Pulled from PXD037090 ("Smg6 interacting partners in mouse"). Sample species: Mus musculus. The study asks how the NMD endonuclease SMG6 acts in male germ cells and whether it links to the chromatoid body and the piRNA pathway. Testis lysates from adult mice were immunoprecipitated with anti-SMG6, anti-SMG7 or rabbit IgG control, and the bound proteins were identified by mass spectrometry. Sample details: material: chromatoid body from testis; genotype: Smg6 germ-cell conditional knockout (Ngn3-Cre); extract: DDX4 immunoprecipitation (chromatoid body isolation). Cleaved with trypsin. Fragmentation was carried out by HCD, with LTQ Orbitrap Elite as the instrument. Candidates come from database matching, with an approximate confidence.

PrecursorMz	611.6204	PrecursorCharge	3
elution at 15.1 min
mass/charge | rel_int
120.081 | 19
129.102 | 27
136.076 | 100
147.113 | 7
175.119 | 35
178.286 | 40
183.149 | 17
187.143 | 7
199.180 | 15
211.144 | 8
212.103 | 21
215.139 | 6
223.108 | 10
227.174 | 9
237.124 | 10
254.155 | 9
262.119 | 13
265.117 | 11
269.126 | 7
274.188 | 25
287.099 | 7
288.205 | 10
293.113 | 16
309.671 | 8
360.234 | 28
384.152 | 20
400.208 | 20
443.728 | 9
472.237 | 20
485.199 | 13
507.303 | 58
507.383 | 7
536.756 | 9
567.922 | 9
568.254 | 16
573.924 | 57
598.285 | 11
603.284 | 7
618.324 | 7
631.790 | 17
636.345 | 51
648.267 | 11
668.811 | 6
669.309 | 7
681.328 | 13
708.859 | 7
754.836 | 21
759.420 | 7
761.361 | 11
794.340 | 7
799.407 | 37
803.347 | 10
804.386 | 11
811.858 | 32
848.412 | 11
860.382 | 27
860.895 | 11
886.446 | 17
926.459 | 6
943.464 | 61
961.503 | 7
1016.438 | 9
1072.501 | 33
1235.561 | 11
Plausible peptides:
1) LPNGDTYEGSYEFGKR (0.99)
Mods: none
Elemental formula: C81H117N21O28
Matched intensity: 71%
Protein match: Radial spoke head 1 homolog (Rsph1, Q8VIG3)
Protein positions: 38-53
Measured neutral mass: 1831.839 Da
Residues the ladder does not order: G4-D5, G14-K15
Fragment annotation:
m/z 120.081: imm(F)
m/z 136.076: imm(Y)
m/z 175.119: y1
m/z 183.149: a2
m/z 211.144: b2
m/z 212.103: internal PN
m/z 237.124: internal TY-28
m/z 254.155: y4(2+)
m/z 265.117: internal TY
m/z 269.126: internal PNG
m/z 287.099: internal NGD
m/z 293.113: internal YE
m/z 309.671: y5-18(2+)
m/z 360.234: y3
m/z 384.152: internal PNGD
m/z 400.208: y6(2+)
m/z 443.728: y7(2+)
m/z 472.237: y8(2+)
m/z 485.199: internal PNGDT
m/z 507.303: y4
m/z 536.756: y9(2+)
m/z 573.924: y15(3+)
m/z 598.285: b6
m/z 636.345: y5
m/z 668.811: y11(2+)
m/z 669.309: y11(2+) isotope
m/z 754.836: y13(2+)
m/z 799.407: y6
m/z 803.347: y14-17(2+)
m/z 811.858: y14(2+)
m/z 860.382: y15(2+)
m/z 886.446: y7
m/z 943.464: y8
m/z 1016.438: b10-18
m/z 1072.501: y9
m/z 1235.561: y10